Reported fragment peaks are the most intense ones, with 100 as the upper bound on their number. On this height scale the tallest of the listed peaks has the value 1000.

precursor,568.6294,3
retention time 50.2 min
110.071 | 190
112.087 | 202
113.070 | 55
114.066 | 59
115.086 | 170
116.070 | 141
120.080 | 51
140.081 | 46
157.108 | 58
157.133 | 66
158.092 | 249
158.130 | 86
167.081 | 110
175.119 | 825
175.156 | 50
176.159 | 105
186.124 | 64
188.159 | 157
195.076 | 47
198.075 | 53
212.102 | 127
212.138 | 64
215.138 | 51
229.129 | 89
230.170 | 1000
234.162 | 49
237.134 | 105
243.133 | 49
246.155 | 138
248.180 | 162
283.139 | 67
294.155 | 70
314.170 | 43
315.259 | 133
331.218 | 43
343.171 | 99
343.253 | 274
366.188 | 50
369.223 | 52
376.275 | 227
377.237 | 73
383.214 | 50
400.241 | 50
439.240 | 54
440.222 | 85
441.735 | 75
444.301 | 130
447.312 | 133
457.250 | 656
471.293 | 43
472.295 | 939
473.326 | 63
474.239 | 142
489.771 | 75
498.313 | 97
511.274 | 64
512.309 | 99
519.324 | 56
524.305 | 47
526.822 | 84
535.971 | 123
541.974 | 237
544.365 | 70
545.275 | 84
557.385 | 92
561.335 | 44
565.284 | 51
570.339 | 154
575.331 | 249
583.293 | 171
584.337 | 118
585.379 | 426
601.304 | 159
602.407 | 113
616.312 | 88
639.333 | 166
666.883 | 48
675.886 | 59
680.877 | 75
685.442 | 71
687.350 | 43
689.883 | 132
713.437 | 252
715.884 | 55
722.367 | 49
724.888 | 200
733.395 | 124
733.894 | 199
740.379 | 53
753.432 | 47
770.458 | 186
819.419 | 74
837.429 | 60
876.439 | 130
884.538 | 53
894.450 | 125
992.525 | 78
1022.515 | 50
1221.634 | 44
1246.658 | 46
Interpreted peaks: 175.12 is y1, 246.16 is y2, 457.25 is y4, 229.13 is y4++, 343.25 is b1, 472.30 is b2, 585.38 is b3, 713.44 is b4, 770.46 is b5, 512.31 is b7++, 157.11 is y1-H2O, 158.09 is y1-NH3, 343.17 is y3-NH3, 439.24 is y4-H2O, 440.22 is y4-NH3, 583.29 is y6-H3PO4, 753.43 is b5-NH3, 575.33 is b9-H3PO4++, 680.88 is b11-H3PO4++, 315.26 is a1, 444.30 is a2, 557.39 is a3, 685.44 is a4, 535.97 is p-H3PO4+++, 212.10 is internal PN, 215.14 is internal EL-CO, 243.13 is internal EL, 283.14 is internal QGP, 112.09 is imm. R-NH3, 230.17 is cleaved tag
First choice: [TMT6plex]-LELQGPRGS[Phospho]PNAR
Match confidence: 0.99
Formula: C66[13C]4H120N22[15N]O24P
Share of listed intensity explained: 53%
Bond coverage: 9 of 12
Source protein: Nucleolin (NCL, P19338)
Order not shown by the fragments: P6-R7, G8-S9, P10-N11

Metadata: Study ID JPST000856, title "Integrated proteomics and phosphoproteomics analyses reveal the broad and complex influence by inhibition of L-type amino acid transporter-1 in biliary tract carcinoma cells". Taxonomy: Homo sapiens. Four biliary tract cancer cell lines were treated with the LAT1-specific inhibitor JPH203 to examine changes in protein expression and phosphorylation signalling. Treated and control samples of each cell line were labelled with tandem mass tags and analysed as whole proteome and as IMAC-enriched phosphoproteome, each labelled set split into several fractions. Recorded for this sample: strain: KKU-100; material: biliary tract cancer cells; extract: IMAC phosphopeptide enrichment. Enzymatic digestion was performed using trypsin. Instrument used: Q Exactive.